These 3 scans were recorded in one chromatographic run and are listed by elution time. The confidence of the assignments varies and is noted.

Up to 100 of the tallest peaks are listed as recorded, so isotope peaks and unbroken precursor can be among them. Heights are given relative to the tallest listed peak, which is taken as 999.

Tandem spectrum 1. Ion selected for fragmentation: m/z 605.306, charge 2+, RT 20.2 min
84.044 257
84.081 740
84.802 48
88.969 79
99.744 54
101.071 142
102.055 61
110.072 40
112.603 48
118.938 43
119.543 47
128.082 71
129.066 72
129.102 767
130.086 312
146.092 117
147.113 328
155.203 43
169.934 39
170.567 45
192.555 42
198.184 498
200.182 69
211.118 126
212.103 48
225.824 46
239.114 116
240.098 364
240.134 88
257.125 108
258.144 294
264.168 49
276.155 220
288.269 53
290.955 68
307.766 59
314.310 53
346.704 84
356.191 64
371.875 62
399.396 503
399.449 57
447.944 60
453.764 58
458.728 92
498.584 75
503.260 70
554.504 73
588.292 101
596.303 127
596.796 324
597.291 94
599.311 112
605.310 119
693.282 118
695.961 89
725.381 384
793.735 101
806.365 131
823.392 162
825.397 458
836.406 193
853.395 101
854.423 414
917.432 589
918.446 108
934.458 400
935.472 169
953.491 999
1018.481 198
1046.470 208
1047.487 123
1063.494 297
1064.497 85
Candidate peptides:
#1 QQVEGELKEK + a sodium ion in place of a proton (+21.982 Da) (site open) [very likely]
Ion assignments:
- 147.113: y1 +K
- 276.155: y2 +E
- 725.381: y6
- 854.423: y7 +E
- 953.491: y8 +V
- 257.125: b2 +QQ
- 356.191: b3 +V
- 693.282: b6 +EGE[Cation:Na]
- 806.365: b7 +L
- 934.458: b8 +K
- 1063.494: b9 +E
- 129.102: y1-H2O
- 130.086: y1-NH3
- 258.144: y2-H2O
- 836.406: y7-H2O
- 239.114: b2-H2O
- 240.098: b2-NH3
- 917.432: b8-NH3
- 458.728: b8-H2O++
- 1046.470: b9-NH3
- 101.071: a1
- 596.303: p-H2O++
- 596.796: p-NH3++
- 605.310: p++
- 84.044: imm. E-H2O
- 84.081: imm. K-NH3
- 102.055: imm. E
- 1064.497: b9 13C

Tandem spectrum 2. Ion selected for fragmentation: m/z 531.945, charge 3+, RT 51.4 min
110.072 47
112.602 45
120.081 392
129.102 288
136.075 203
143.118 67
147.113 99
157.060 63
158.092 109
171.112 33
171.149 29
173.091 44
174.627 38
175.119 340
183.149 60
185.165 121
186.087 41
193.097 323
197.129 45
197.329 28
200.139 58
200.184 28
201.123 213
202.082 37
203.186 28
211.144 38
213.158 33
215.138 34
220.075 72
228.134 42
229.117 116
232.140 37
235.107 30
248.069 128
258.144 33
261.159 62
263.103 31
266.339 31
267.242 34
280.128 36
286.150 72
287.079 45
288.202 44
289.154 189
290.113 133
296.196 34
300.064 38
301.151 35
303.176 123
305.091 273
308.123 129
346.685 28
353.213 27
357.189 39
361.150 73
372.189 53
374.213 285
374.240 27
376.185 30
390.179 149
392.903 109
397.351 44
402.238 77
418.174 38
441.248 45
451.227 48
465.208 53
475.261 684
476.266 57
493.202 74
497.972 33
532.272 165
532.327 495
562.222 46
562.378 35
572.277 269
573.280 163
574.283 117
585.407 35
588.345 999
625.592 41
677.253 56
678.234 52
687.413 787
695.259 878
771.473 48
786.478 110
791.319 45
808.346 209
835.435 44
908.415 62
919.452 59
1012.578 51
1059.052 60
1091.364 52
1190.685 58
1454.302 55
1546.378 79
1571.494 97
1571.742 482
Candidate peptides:
#1 [Carbamidomethyl]-YSANSDIVVITAGAR [likely]
Ion assignments:
- 175.119: y1 +R
- 303.176: y3 +GA
- 374.213: y4 +A
- 475.261: y5 +T
- 588.345: y6 +I
- 687.413: y7 +V
- 786.478: y8 +V
- 308.123: b2 +[Carbamidomethyl]-YS
- 493.202: b4 +AN
- 695.259: b6 +SD
- 808.346: b7 +I
- 158.092: y1-NH3
- 286.150: y3-NH3
- 357.189: y4-NH3
- 290.113: b2-H2O
- 361.150: b3-H2O
- 562.222: b5-H2O
- 677.253: b6-H2O
- 678.234: b6-NH3
- 791.319: b7-NH3
- 193.097: a1
- 280.128: a2
- 465.208: a4
- 173.091: int(TA)
- 185.165: int(IV-CO)
- 186.087: int(AN)
- 197.129: int(IT-H2O)
- 201.123: int(DI-CO)
- 202.082: int(NS)
- 213.158: int(IV)
- 215.138: int(IT)
- 229.117: int(DI)
- 301.151: int(TAGA)
- 136.075: imm. Y
- 476.266: y5 13C

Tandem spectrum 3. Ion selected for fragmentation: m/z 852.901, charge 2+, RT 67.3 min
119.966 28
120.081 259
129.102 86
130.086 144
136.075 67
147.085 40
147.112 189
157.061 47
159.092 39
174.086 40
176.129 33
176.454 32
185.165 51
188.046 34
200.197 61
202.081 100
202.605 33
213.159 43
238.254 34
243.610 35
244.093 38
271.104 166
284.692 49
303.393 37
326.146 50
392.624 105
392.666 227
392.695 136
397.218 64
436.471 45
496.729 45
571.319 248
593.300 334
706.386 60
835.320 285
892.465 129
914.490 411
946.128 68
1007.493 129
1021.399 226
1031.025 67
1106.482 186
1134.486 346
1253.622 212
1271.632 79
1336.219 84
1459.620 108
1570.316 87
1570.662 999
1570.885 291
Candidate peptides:
#1 NSSYFVDWIPNNVK, carrying a sodium ion in place of a proton (+21.982 Da) at an undetermined site [very likely]
Protein match: Tubulin beta chain (A0A3Q0KDZ1)
Species: Schistosoma mansoni
Ion assignments:
- 147.112: y1 +K
- 571.319: y5
- 1007.493: y8 +D[Cation:Na]WI
- 1253.622: y10 +FV
- 202.081: b2 +NS
- 835.320: b7
- 1021.399: b8 +W
- 1134.486: b9 +I
- 1459.620: b12 +PNN
- 129.102: y1-H2O
- 130.086: y1-NH3
- 271.104: b3-H2O
- 174.086: a2
- 1106.482: a9
- 326.146: int(PNN)
- 120.081: imm. F
- 136.075: imm. Y
- 159.092: imm. W

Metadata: In terms of species, the sample is from Schistosoma mansoni. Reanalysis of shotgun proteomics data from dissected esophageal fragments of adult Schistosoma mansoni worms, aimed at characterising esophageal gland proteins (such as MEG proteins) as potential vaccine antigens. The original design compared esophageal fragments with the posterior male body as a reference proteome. The sample: material: esophageal fragment of adult worm; time: adult, 45 days after mouse infection. Enzyme used for proteolysis: trypsin. The mass spectrometer was Q Exactive HF.